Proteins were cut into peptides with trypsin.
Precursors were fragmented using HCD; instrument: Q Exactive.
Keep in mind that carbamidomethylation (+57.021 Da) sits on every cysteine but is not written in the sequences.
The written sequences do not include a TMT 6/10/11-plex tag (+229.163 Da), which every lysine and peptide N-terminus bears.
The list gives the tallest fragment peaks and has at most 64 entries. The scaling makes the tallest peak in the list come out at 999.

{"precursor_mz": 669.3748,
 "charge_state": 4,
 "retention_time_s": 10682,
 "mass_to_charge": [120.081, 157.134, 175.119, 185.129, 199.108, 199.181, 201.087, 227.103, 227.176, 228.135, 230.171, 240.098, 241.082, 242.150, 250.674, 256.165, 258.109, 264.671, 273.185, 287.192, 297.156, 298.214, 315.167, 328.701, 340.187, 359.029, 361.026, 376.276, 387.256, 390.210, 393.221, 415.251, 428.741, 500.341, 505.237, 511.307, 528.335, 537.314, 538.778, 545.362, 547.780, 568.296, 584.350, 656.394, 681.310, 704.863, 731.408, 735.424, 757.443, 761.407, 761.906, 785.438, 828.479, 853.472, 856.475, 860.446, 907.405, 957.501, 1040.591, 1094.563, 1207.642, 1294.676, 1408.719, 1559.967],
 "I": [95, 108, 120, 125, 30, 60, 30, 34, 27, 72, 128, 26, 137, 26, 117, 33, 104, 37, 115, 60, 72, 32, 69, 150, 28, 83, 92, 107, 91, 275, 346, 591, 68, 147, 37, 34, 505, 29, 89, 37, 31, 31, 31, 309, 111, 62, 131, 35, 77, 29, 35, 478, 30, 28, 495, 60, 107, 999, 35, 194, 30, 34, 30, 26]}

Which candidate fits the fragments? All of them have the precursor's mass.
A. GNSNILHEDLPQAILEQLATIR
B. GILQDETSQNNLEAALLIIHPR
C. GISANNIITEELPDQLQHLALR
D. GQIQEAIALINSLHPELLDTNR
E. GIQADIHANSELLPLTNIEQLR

D - GQIQEAIALINSLHPELLDTNR. Count the b and y ions that match: 4 for A, 2 for B, 2 for C, 21 for D and 3 for E.

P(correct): 99%
Ion assignments: 175.119 -> y1 | 390.210 -> y3 | 505.237 -> y4 | 731.408 -> y6 | 860.446 -> y7 | 957.501 -> y8 | 1094.563 -> y9 | 547.780 -> y9++ | 1207.642 -> y10 | 1294.676 -> y11 | 1408.719 -> y12 | 704.863 -> y12++ | 761.407 -> y13++ | 853.472 -> y15++ | 287.192 -> b1 | 415.251 -> b2 | 528.335 -> b3 | 656.394 -> b4 | 785.438 -> b5 | 856.475 -> b6 | 1040.591 -> b8 | 538.778 -> y9-H2O++ | 511.307 -> b3-NH3 | 387.256 -> a2 | 500.341 -> a3 | 757.443 -> a5 | 828.479 -> a6 | 157.134 -> internal-AI-CO | 185.129 -> internal-AI | 199.108 -> internal-PE-CO | 199.181 -> internal-LI-CO | 201.087 -> internal-EA | 227.103 -> internal-PE | 227.176 -> internal-LI | 228.135 -> internal-IN | 240.098 -> internal-QE-H2O | 242.150 -> internal-QI | 256.165 -> internal-AIA | 258.109 -> internal-QE | 297.156 -> internal-INS-H2O | 298.214 -> internal-IAL | 315.167 -> internal-INS | 340.187 -> internal-PEL | 568.296 -> internal-PELLD | 230.171 -> cleaved tag | 761.906 -> y13++ iso1